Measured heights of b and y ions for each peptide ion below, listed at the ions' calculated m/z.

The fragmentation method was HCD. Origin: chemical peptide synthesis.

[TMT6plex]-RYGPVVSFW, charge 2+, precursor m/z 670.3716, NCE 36
{1135.646, 0.15} [b8],{988.578, 0.51} [b7],{901.546, 0.33} [b6]
{802.477, 0.47} [b5],{703.409, 0.06} [b4],{606.356, 0.07} [b3]
{568.327, 0.26} [b8^2+],{549.335, 0.04} [b2],{494.793, 1.00} [b7^2+]
{451.276, 0.54} [b6^2+],{401.742, 0.43} [b5^2+],{386.271, 0.13} [b1]
{352.208, 0.14} [b4^2+],{352.166, 0.30} [y2],{205.097, 0.69} [y1]

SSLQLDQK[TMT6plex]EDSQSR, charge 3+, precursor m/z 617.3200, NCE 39
{838.444, 0.13} [y12^2+],{781.902, 0.39} [y11^2+],{721.311, 0.17} [y6]
{717.873, 1.00} [y10^2+],{661.331, 0.88} [y9^2+],{603.817, 0.61} [y8^2+]
{592.269, 0.14} [y5],{539.788, 0.25} [y7^2+],{477.242, 0.56} [y4]
{416.214, 0.07} [b4],{390.210, 0.04} [y3],{288.155, 0.05} [b3]
{262.151, 0.05} [y2],{175.119, 0.20} [y1],{175.071, 0.14} [b2]

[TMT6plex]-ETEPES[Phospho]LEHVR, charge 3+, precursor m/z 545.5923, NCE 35
{815.398, 0.05} [b5],{686.356, 0.02} [b4],{653.373, 0.06} [y5]
{589.303, 1.00} [b3],{540.289, 0.35} [y4],{523.737, 0.02} [y8^2+]
{460.260, 0.38} [b2],{411.246, 0.27} [y3],{359.213, 0.13} [b1]
{274.187, 0.11} [y2],{206.127, 0.10} [y3^2+],{175.119, 0.30} [y1]